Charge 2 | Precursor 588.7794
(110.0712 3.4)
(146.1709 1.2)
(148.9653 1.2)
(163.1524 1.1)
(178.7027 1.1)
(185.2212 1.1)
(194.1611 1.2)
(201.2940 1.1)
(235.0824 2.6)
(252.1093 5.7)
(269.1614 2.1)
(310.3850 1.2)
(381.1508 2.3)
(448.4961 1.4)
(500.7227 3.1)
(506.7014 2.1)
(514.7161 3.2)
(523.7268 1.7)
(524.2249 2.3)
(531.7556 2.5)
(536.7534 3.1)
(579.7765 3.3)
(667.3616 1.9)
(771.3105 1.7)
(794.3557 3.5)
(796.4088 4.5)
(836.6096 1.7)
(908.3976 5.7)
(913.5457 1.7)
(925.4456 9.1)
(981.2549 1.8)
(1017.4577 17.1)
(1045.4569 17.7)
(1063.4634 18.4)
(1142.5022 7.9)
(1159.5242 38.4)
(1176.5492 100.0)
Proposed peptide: NHEERQNHI
Estimated confidence: confident, 99%
Elemental formula: C47H73N19O17
Calculated monoisotopic mass: 1175.5432 Da
Share of listed intensity explained: 66%
Bonds covered: 7 of 8
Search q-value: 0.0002
Protein: Zinc finger protein Aiolos (IKZF3, Q9UKT9)
Residues: 392-400
Measured neutral mass: 1175.544 Da
Explained peaks: 1176.5492 [prec], 1045.4569 [b8], 1017.4577 [a8], 925.4456 [y7], 252.1093 [b2], 908.3976 [b7], 796.4088 [y6], 794.3557 [b6], 110.0712 [immonium H], 579.7765 [prec-18^2], 514.7161 [b8-17^2], 235.0824 [b2-17], 531.7556 [y8^2], 381.1508 [b3], 269.1614 [y2], 667.3616 [y5]

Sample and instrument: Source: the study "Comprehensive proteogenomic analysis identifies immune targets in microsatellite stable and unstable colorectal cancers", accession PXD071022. Species: Homo sapiens. Was there a digestion step? No, the peptides were measured without protease treatment. Instrument | Orbitrap Ascend.